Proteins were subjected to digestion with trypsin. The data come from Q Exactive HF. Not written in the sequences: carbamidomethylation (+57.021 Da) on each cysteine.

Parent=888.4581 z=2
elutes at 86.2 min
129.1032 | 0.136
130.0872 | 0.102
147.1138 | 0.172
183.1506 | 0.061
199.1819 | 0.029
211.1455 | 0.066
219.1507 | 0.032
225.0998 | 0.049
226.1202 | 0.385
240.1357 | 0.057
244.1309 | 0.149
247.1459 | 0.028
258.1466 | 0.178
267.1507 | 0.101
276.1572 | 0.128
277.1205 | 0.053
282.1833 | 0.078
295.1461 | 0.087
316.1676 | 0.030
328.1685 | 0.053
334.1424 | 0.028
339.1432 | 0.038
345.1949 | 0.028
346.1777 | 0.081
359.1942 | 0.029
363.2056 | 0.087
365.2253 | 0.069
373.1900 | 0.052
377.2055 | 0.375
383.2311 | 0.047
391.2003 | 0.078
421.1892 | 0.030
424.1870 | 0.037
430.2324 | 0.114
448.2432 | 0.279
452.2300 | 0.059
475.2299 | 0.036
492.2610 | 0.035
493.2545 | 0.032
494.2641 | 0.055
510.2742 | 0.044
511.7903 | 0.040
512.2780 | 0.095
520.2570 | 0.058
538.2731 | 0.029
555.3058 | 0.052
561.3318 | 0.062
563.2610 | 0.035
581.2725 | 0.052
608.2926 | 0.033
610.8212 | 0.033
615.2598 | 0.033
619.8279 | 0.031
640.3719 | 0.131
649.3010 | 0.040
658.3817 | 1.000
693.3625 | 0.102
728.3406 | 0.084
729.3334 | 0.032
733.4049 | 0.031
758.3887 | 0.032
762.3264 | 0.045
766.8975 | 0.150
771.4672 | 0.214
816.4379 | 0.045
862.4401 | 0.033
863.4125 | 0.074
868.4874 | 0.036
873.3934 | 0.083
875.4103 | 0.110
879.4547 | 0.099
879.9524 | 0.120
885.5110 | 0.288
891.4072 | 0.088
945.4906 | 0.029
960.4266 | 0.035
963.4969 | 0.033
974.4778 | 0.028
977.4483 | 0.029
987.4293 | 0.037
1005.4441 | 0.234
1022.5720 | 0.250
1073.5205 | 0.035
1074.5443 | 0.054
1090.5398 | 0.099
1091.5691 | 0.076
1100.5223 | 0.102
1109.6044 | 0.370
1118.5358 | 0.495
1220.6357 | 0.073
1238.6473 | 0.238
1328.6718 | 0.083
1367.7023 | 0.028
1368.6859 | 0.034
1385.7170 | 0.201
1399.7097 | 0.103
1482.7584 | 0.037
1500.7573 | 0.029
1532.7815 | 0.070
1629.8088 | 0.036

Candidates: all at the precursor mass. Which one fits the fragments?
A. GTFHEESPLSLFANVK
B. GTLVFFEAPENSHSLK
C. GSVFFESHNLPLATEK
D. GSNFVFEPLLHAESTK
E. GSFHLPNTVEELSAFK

Answer: C

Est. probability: 99%
Fragment matches: 658.3817 -> y(6) | 1118.5358 -> b(10) | 226.1202 -> b(3)-H2O | 377.2055 -> y(3) | 1109.6044 -> y(10) | 885.5110 -> y(8) | 448.2432 -> y(4) | 1022.5720 -> y(9) | 1238.6473 -> y(11) | 1005.4441 -> b(9) | 771.4672 -> y(7) | 1385.7170 -> y(12) | 258.1466 -> y(2)-H2O | 147.1138 -> y(1) | 766.8975 -> y(13)²⁺ | 244.1309 -> b(3) | 129.1032 -> y(1)-H2O | 640.3719 -> y(6)-H2O | 276.1572 -> y(2) | 879.9524 -> prec-NH3²⁺ | 430.2324 -> y(4)-H2O | 1399.7097 -> b(13) | 693.3625 -> y(12)²⁺ | 1100.5223 -> b(10)-H2O | 130.0872 -> y(1)-NH3 | 267.1507 -> internal FF-CO | 879.4547 -> prec-H2O²⁺ | 1090.5398 -> a(10) | 512.2780 -> internal PLATE | 891.4072 -> b(8) | 363.2056 -> a(4) | 295.1461 -> internal FF | 873.3934 -> b(8)-H2O | 1328.6718 -> b(12) | 282.1833 -> internal PLA | 391.2003 -> b(4) | 863.4125 -> a(8) | 1220.6357 -> y(11)-H2O | 1532.7815 -> y(13) | 211.1455 -> internal LP | 561.3318 -> y(5) | 183.1506 -> internal LP-CO | 452.2300 -> internal SHNL | 520.2570 -> b(5)-H2O | 277.1205 -> internal FE | 373.1900 -> b(4)-H2O | 555.3058 -> y(10)²⁺ | 225.0998 -> internal SH | 383.2311 -> internal PLAT | 816.4379 -> y(14)²⁺ | 510.2742 -> a(5) | 649.3010 -> b(6)-H2O | 511.7903 -> y(9)²⁺ | 339.1432 -> internal SHN | 1482.7584 -> b(14)-H2O | 424.1870 -> internal FFE | 1629.8088 -> b(15) | 868.4874 -> y(8)-NH3 | 1368.6859 -> y(12)-NH3 | 608.2926 -> b(11)²⁺ | 610.8212 -> y(11)-H2O²⁺ | 219.1507 -> internal VF-CO | 758.3887 -> y(13)-NH3²⁺ | 619.8279 -> y(11)²⁺ | 1500.7573 -> b(14) | 538.2731 -> b(5) | 359.1942 -> y(3)-H2O | 1367.7023 -> y(12)-H2O | 247.1459 -> internal VF